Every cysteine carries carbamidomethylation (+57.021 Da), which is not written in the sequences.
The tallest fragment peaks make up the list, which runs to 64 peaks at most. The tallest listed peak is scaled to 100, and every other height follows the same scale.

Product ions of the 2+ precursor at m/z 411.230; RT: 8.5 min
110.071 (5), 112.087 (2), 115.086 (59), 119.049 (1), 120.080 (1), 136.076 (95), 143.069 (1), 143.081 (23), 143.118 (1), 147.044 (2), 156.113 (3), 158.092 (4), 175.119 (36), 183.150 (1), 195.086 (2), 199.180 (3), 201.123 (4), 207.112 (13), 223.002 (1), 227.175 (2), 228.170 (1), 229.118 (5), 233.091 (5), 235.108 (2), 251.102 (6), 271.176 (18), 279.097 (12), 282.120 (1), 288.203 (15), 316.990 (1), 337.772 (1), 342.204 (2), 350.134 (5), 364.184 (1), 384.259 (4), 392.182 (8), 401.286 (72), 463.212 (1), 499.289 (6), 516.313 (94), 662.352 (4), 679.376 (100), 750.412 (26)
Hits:
* AAYDILR (near certain)
Calculated monoisotopic mass: 820.4443 Da
Matched intensity: 95%
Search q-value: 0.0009
Measured neutral mass: 820.445 Da
Peak annotations: 679.38 y5, 136.08 imm(Y), 516.31 y4, 401.29 y3, 115.09 a2, 175.12 y1, 750.41 y6, 143.08 b2, 271.18 y2-NH3, 288.20 y2, 207.11 int. AY-CO, 279.10 int. YD, 392.18 int. YDI, 251.10 int. YD-CO, 499.29 y4-NH3, 350.13 int. AYD, 229.12 int. DI, 384.26 y3-NH3, 201.12 int. DI-CO, 158.09 y1-NH3, 662.35 y5-NH3, 199.18 int. IL-CO, 227.18 int. IL, 235.11 int. AY, 342.20 int. DIL, 112.09 imm(R-NH3)

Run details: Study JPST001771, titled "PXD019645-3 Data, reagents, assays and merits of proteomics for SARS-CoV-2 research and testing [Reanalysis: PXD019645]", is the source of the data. Recorded for this sample: material: cells. Digestion was done with trypsin. Mass spectrometer used: Orbitrap Fusion Lumos.